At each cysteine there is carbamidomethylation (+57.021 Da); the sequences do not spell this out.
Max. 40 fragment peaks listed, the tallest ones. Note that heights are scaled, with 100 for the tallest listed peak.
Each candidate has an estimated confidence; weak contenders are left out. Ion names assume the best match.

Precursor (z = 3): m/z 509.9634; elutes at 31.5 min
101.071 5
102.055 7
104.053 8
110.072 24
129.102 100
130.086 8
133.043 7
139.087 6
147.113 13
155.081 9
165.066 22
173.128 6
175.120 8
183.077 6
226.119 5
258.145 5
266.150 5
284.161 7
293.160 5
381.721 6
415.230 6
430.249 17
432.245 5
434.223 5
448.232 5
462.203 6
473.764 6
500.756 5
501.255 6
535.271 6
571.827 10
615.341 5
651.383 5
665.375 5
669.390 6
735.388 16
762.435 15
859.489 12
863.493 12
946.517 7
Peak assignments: y1+ 147.11; y5+ 665.38; y6+ 762.44; y6++ 381.72; y7+ 859.49; y7++ 430.25; y8+ 946.52; y8++ 473.76; y10++ 571.83; y11++ 615.34; b7+ 669.39; b9+ 863.49; y1-H2O+ 129.10; y1-NH3+ 130.09; b7-H2O+ 651.38; int AVS 258.15; int VSP-H2O 266.15; int VSP 284.16; imm Q 101.07; imm H 110.07
Candidate sequences: {"KAVSPVSPPQHRPK": "firm"}
Mods: none
Molecular formula: C68H114N22O18
Monoisotopic mass: 1526.8681 Da
Error: +0.1 ppm
Explained intensity: 65%
Cleavages seen: 7 of 13
Taxon: Homo sapiens
Residues the ladder does not order: K1-V3, P5-V6, Q10-P13

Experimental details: The sample originates from Homo sapiens. Conditions of this sample: material: ejaculated spermatozoa. The digest was prepared with trypsin. Peptide fragmentation: HCD.